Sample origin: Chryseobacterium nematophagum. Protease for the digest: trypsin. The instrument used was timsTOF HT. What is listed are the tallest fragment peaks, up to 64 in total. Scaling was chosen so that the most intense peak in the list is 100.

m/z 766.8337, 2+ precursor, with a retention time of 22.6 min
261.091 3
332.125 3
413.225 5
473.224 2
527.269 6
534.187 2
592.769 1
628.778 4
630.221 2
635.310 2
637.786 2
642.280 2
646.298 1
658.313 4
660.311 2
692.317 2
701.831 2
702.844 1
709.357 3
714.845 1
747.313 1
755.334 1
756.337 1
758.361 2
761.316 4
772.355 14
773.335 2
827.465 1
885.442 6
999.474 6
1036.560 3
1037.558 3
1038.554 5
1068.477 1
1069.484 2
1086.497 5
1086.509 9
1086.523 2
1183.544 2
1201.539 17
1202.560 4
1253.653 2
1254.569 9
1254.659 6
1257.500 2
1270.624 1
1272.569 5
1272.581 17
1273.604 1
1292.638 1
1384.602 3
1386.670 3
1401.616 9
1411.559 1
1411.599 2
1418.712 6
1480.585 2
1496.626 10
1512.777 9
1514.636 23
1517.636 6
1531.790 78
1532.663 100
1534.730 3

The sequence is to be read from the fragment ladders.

The precursor at m/z 766.8337, charge 2+, has a neutral mass of 1531.653 Da.

y ions, from the C-terminus, starting at water plus a proton (19.018):
y(n) 413.225: +394.207 = a gap of unknown composition
y(n) 527.269: +114.044 = N
y(n) 658.313: +131.044 = M
y(n) 772.355: +114.042 = N
y(n) 885.442: +113.087 = L/I
y(n) 999.474: +114.032 = N
y(n) 1086.509: +87.035 = S
y(n) 1201.539: +115.030 = maybe D
y(n) 1272.581: +71.042 = A
y(n) 1401.616: +129.035 = E
MH+ minus the last y ion: 131.04 = M

Reading the b ions from the N-terminus, with a proton (1.007) as the start:
b2 261.091: +260.084 = perhaps E + M (order unknown)
b3 332.125: +71.034 = A
b5 534.187: +202.062 = perhaps A + M, or D + S (order unknown)
b7 761.316: +227.129 = perhaps A + R, or L/I + N, or Q + V (order unknown)
b(n) 1257.500: +496.184 = a gap of unknown composition
Interval from the last b ion to the full peptide (MH+ less H2O): 257.15 = perhaps E + K, or R + T (order unknown)

Given the precursor mass, the b ion at 1257.500 and the y ion at 413.225 break bonds that are 137.06 apart: H

Together the steps give MEA<115.030>SNLNMNH<257.15>, with each open stretch written as its mass. Any L could be I.

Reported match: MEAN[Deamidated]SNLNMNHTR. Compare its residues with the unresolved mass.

- N[Deamidated]: calculated 115.027, observed 115.030
- TR: calculated 257.149, observed 257.15
Its calculated mass is 1531.651 Da, and the precursor gives 1531.653.

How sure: firm, 99%
Peak labels: 261.091 b2, 332.125 b3, 413.225 y3, 527.269 y4, 534.187 b5, 592.769 y10-NH3²⁺, 630.221 b6-H2O, 658.313 y5, 692.317 y12-H2O²⁺, 755.334 y6-NH3, 761.316 b7, 772.355 y6, 885.442 y7, 999.474 y8, 1069.484 y9-NH3, 1086.509 y9, 1183.544 y10-H2O, 1201.539 y10, 1254.569 y11-H2O, 1257.500 b11, 1272.581 y11, 1384.602 y12-NH3, 1401.616 y12, 1532.663 prec